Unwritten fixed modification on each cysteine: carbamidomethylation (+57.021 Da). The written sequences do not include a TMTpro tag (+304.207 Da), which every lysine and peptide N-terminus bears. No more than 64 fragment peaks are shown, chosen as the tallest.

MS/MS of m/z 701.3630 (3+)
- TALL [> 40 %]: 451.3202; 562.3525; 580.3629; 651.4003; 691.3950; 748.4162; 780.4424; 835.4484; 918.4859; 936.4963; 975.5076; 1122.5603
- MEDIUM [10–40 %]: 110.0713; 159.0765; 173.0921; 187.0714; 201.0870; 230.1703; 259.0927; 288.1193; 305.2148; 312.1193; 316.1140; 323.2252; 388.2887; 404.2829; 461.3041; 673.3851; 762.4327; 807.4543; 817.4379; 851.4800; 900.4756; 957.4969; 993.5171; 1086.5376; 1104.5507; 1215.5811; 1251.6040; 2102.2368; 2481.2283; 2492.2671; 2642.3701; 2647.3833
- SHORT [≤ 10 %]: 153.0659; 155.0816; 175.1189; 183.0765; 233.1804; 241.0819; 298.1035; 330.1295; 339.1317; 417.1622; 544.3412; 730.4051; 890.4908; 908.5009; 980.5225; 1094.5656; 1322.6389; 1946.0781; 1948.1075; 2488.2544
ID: VGTEGSTGEEAEAEK (high, 99%)
Mass error: -0.0 ppm
Source protein: Amphiphysin (Amph, O08838)
Protein positions: 472-486
Observed mass: 2101.067 Da
Peak assignments:
451.3202: y1
580.3629: y2
651.4003: y3
780.4424: y4
851.4800: y5
980.5225: y6
404.2829: b1
461.3041: b2
562.3525: b3
691.3950: b4
748.4162: b5
835.4484: b6
936.4963: b7
993.5171: b8
1122.5603: b9
1251.6040: b10
1322.6389: b11
762.4327: y4-H2O
544.3412: b3-H2O
673.3851: b4-H2O
730.4051: b5-H2O
817.4379: b6-H2O
918.4859: b7-H2O
975.5076: b8-H2O
1104.5507: b9-H2O
807.4543: a6
908.5009: a7
1094.5656: a9
159.0765: int. GT
173.0921: int. EA-CO
183.0765: int. EA-H2O
187.0714: int. EG
201.0870: int. EA
241.0819: int. EE-H2O
259.0927: int. EE
288.1193: int. GTE
298.1035: int. GEE-H2O
312.1193: int. EEA-H2O
316.1140: int. GEE
330.1295: int. EEA
417.1622: int. TGEE
305.2148: cleaved tag

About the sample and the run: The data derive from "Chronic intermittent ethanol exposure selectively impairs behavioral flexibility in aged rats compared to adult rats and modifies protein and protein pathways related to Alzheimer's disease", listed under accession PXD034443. The sample comes from Rattus norvegicus. Conditions of this sample: material: hippocampus; time: young adult (8 weeks old at start); tmt mix: ethanol gavage and water gavage rats; fraction: 9. The proteins were cleaved with trypsin. Acquisition was done on Q Exactive HF.